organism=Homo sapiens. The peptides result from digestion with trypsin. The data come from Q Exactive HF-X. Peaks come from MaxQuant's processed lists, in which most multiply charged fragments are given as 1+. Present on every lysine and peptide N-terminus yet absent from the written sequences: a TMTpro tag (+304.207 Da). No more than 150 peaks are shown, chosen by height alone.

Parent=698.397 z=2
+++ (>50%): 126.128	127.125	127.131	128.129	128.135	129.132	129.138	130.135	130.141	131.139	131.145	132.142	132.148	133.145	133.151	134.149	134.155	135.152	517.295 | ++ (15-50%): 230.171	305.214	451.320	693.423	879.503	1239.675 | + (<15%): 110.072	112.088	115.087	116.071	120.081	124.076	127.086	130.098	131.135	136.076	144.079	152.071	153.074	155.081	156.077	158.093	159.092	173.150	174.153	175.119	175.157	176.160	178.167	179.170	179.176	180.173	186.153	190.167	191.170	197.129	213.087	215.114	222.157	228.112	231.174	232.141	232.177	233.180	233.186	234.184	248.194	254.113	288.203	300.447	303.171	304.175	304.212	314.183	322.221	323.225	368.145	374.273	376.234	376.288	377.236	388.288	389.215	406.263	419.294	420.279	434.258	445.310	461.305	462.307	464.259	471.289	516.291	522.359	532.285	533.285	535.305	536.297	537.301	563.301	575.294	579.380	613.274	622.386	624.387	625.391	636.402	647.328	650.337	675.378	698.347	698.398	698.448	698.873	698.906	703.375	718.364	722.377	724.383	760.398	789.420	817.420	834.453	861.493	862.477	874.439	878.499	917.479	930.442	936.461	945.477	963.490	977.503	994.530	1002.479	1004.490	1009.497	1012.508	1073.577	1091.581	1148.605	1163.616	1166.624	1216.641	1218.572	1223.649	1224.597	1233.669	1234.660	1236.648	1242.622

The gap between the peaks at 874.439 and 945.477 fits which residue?
Peak-to-peak difference 71.038; matches alanine (A), residue mass 71.037.

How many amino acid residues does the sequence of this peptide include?
8 amino acid residues.

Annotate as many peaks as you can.
132.14 reporter ion, 133.15 reporter ion, 131.15 reporter ion, 135.15 reporter ion, 134.15 reporter ion, 130.14 reporter ion, 128.13 reporter ion, 130.14 reporter ion, 129.14 reporter ion, 129.13 reporter ion, 131.14 reporter ion, 127.13 reporter ion, 127.13 reporter ion, 134.16 reporter ion, 517.30 b2, 132.15 reporter ion, 126.13 reporter ion, 133.15 reporter ion, 128.14 reporter ion, 879.50 y6, 693.42 y5, 305.21 whole tag, 451.32 y1, 636.40 y4, 698.40 precursor++, 703.38 b3, 579.38 y3, 994.53 y7, 522.36 y2, 874.44 b6, 945.48 b7, 817.42 b5, 760.40 b4, 675.38 a3, 159.09 imm W, 374.27 a1, 917.48 a7, 698.91 precursor++ M+1, 862.48 y6-NH3, 977.50 y7-NH3, 789.42 a5, 131.14 reporter ion

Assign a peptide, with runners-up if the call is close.
PN[Deamidated]WGGGAK
Estimated probability: 99%

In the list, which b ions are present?
b2, b3, b4, b5, b6 and b7.

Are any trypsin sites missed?
No, none.